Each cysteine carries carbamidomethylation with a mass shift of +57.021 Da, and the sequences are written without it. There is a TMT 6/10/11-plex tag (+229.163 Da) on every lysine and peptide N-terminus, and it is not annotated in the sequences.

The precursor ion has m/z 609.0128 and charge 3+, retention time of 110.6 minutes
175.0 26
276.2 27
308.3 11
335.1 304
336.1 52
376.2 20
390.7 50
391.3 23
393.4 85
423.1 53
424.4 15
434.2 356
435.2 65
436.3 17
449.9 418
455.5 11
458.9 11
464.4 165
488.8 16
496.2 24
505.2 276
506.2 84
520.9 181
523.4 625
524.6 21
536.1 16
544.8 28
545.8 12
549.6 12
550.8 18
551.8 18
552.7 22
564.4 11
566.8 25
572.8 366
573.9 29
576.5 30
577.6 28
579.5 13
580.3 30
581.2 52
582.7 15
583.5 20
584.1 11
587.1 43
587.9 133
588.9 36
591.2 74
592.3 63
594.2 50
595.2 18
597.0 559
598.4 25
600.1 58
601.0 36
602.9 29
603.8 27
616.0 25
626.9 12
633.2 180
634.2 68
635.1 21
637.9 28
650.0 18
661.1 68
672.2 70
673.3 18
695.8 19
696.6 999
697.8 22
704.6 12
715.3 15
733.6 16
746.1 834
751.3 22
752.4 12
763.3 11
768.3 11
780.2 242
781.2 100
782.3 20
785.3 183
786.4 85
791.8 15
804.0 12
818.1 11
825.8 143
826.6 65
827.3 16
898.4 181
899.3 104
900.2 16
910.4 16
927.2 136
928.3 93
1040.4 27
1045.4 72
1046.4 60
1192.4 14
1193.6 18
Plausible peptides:
#1 ITDIIIFFQAVCR (99%)
PTMs: only the fixed ones; Molecular formula: C82[13C]4H138N19[15N]O21S; Precursor error: -0.3 ppm; Share of listed intensity explained: 77%; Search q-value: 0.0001; Protein: Myosin-10 (Myh10, Q61879)
Peak assignments: 696.6 [b10++], 746.1 [b11++], 523.4 [b7++], 597.0 [b8++], 449.9 [b6++], 434.2 [y3], 335.1 [y2], 505.2 [y4], 780.2 [y6], 785.3 [b5], 898.4 [b6], 520.9 [y8++], 633.2 [y5], 464.4 [y7++], 825.8 [b12++], 927.2 [y7], 587.9 [b8-H2O++], 899.3 [b6 13C], 781.2 [y6 13C], 928.3 [y7 13C], 786.4 [b5 13C], 393.4 [b5++], 506.2 [y4 13C], 1045.4 [b7], 672.2 [b4], 634.2 [y5 13C], 435.2 [y3 13C], 1046.4 [b7 13C], 390.7 [y6++], 1040.4 [y8], 175.0 [y1], 673.3 [b4 13C]

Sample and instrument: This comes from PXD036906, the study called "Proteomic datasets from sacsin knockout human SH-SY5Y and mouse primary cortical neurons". Sample from Mus musculus. The protein sample was treated with trypsin for digestion. Fragmented by CID. Fragment tolerance: 0.5 m/z.